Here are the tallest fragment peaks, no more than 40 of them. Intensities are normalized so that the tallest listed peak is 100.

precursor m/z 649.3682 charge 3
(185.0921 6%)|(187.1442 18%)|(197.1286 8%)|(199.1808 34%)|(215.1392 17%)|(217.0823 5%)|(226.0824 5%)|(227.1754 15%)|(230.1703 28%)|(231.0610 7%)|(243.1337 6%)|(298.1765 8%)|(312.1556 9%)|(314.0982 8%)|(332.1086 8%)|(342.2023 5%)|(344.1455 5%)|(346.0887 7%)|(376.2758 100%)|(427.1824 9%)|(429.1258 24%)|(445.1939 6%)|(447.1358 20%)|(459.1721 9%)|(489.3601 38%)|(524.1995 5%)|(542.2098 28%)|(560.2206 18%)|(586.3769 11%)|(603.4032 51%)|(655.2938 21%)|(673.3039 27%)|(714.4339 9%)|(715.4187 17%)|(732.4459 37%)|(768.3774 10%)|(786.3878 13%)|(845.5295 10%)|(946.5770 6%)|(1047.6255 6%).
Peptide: ILDDDTIITTLENLK(+229.16)
Match probability: 0.99
PTMs: a TMT 6/10/11-plex tag on K15
Molecular formula: C83[13C]4H149N18[15N]O30
Precursor error: +0.3 ppm
Share of listed intensity explained: 84%
Bond coverage: 11 of 14
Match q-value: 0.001
Organism: Homo sapiens
Neutral mass: 1945.083 Da
Residues whose order the peaks leave open: D4-T6
Fragment annotation:
| m/z | ion |
|---|---|
| 376.2758 | y1+ |
| 489.3601 | y2+ |
| 603.4032 | y3+ |
| 732.4459 | y4+ |
| 845.5295 | y5+ |
| 946.5770 | y6+ |
| 1047.6255 | y7+ |
| 227.1754 | b2+ |
| 342.2023 | b3+ |
| 673.3039 | b6+ |
| 786.3878 | b7+ |
| 586.3769 | y3-NH3+ |
| 714.4339 | y4-H2O+ |
| 715.4187 | y4-NH3+ |
| 655.2938 | b6-H2O+ |
| 768.3774 | b7-H2O+ |
| 199.1808 | a2+ |
| 187.1442 | int TI-CO |
| 197.1286 | int TI-H2O |
| 215.1392 | int TI |
| 217.0823 | int DT |
| 231.0610 | int DD |
| 243.1337 | int LE |
| 314.0982 | int DDT-H2O |
| 332.1086 | int DDT |
| 344.1455 | int LDD |
| 346.0887 | int DDD |
| 445.1939 | int DDTI |
| 447.1358 | int DDDT |
| 459.1721 | int LDDD |
| 230.1703 | whole tag |

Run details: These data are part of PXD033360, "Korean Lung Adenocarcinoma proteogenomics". Species sampled: Homo sapiens. Recorded for this sample: material: lung tissue; clinical group: never-smoker lung adenocarcinoma without EGFR or ALK alteration; extract: tryptic peptides, high-pH reversed-phase fraction, global proteome; fraction: 13. Protease: trypsin. Fragment spectra were generated by HCD and measured on Q Exactive.